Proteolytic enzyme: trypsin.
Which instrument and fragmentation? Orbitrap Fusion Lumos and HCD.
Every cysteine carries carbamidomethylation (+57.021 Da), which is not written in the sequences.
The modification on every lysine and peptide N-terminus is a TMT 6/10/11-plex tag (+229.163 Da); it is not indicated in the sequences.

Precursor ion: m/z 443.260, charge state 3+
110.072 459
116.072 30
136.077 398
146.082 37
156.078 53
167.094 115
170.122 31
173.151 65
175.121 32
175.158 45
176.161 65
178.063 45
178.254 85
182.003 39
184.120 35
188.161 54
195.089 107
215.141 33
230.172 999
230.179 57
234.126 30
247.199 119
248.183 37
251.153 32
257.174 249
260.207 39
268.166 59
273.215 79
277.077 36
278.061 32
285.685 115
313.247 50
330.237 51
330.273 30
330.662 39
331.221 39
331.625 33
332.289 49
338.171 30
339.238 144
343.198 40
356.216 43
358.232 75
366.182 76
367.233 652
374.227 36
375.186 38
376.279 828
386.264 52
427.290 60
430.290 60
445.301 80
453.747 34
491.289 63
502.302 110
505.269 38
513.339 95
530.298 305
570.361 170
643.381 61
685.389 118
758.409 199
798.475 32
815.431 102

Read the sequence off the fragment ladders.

The precursor m/z of 443.260 at charge 3+ translates to a neutral mass of 1326.758 Da.

y ladder as read from the C-terminus, with water plus a proton (19.018) as the base:
y1 376.279: +357.261 = K(+229.16)
y2 513.339: +137.060 = H
y3 570.361: +57.022 = G
y4 685.389: +115.028 = D
y5 798.475: +113.086 = L/I
Interval from the last y ion to the full peptide (MH+): 529.29 = possibly H + Y, or N + W, after taking off the terminal +229.16 (order not shown)

The b ladder begins at 1.007 (a proton) and is read from the N-terminus:
b1 367.233: +366.226 = H with the terminal +229.16
b2 530.298: +163.065 = Y
b3 643.381: +113.083 = L/I
b4 758.409: +115.028 = D
b5 815.431: +57.022 = G
The whole peptide (MH+ - H2O) lies 494.32 above the last b ion, matching possibly H + K(+229.16) (order not shown)

The peptide comes out as HYLDGHK, calculated mass 1326.745 Da. The mass differences alone cannot distinguish L from I.

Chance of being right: 0.99
Peak identities:
imm. H: 110.072
imm. Y: 136.077
internal GH-CO: 167.094
b1++: 184.120
internal GH: 195.089
whole tag: 230.172
y2++: 257.174
y3++: 285.685
a1: 339.238
y4++: 343.198
b1: 367.233
y1: 376.279
a2: 502.302
y2: 513.339
b2: 530.298
y3: 570.361
b3: 643.381
y4: 685.389
b4: 758.409
y5: 798.475
b5: 815.431